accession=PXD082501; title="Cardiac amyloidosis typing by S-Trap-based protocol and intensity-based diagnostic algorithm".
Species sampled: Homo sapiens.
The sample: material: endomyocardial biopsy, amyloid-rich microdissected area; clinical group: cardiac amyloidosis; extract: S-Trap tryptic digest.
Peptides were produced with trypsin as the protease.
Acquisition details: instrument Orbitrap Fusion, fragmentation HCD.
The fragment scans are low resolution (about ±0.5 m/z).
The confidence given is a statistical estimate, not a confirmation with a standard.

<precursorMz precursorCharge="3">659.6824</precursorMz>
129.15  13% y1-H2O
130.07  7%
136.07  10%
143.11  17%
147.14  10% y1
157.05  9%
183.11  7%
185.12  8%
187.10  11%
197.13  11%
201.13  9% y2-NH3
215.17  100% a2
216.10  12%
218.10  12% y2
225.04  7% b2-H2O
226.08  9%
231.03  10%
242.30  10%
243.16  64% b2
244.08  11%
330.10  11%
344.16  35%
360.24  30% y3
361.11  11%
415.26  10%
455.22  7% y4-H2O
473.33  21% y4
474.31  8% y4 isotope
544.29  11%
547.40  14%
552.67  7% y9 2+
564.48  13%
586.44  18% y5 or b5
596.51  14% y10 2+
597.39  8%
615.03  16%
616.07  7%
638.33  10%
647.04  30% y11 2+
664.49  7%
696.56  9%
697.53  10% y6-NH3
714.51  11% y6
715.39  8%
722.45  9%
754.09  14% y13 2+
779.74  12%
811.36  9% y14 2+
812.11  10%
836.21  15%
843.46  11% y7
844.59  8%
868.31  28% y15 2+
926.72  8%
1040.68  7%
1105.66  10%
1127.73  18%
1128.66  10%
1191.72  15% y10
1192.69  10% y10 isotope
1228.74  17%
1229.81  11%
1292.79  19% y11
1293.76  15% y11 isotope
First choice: LELDDVTSNM(ox)EQIIK(me)AK (0.90)
Modifications: oxidation on M10 and methylation on K15 | Chemical formula: C84H145N21O31S | Theoretical neutral mass: 1976.0136 Da | Mass error: +5.9 ppm | Share of listed intensity explained: 53% | Cleavages seen: 12 of 16 | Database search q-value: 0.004 | Stretches of unproven order: L1-E2, D5-V6, N9-M10, Q12-I13